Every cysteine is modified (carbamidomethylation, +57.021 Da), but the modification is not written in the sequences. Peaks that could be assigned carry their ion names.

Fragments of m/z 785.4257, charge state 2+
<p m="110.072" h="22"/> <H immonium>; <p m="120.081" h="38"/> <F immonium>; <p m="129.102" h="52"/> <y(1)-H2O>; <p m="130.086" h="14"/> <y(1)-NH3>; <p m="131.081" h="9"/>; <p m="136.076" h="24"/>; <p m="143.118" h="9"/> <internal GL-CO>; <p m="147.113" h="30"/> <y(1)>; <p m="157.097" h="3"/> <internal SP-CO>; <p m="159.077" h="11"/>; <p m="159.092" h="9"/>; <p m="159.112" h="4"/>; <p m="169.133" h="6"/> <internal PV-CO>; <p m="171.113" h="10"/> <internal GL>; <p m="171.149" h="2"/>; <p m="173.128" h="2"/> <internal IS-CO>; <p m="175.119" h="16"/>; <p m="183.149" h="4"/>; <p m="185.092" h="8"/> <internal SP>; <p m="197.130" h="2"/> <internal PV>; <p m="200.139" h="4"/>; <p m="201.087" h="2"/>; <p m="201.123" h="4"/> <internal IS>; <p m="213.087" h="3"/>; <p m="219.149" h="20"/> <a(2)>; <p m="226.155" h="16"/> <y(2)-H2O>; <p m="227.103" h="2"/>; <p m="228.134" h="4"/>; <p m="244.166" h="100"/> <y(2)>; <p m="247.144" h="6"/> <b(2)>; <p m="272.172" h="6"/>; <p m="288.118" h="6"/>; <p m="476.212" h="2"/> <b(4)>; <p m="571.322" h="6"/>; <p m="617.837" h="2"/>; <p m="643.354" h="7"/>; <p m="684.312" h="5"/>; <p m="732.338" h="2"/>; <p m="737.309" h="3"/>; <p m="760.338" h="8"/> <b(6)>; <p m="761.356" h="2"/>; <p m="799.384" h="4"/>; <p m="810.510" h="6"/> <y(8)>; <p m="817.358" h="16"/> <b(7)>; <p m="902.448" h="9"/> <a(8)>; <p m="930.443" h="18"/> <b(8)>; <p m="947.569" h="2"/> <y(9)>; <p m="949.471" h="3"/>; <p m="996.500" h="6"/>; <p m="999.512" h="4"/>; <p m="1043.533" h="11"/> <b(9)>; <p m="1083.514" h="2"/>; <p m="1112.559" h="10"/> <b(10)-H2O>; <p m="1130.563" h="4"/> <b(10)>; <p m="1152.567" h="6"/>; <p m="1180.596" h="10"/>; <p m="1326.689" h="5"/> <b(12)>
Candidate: FVNDFHGLISPVPK
Estimated confidence: 0.99
Formula: C75H112N18O19
Calculated mass: 1568.8351 Da
Precursor mass error: +1.1 ppm
Cleavages seen: 10 of 13
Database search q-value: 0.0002
Protein: Peroxisomal membrane protein 11E (PEX11E, Q84JW1)
Position in protein: 65-78
Species: Arabidopsis thaliana
Observed mass: 1568.837 Da

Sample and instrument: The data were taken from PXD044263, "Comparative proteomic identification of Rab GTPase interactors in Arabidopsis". The sample was prepared from Arabidopsis thaliana. Digestion enzyme: trypsin. The instrument in this experiment was Q Exactive.